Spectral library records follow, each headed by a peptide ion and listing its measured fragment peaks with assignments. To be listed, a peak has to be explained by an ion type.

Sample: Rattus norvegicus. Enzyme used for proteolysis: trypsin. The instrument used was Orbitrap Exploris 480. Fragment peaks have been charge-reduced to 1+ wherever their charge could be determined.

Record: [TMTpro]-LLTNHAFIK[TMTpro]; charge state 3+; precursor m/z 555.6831
BEGIN PEAKS
883.5308   29 b(5)
866.5057   12 b(5)-17
855.5352   10 a(5)
782.5081   9 y(4)
746.4719   57 b(4)
728.4601   5 b(4)-18
711.4714   23 y(3)
632.4279   6 b(3)
564.4037   14 y(2)
531.3799   5 b(2)
477.7878   14 b(6)^2
469.2744   3 b(6)-17^2
460.2878   2 y(5)^2
451.3193   32 y(1)
418.2977   12 b(1)
305.2134   7 intact tag
209.1031   4 internal-HA
120.0806   8 Imm-F
110.0709   100 Imm-H
END PEAKS
ID confidence: near certain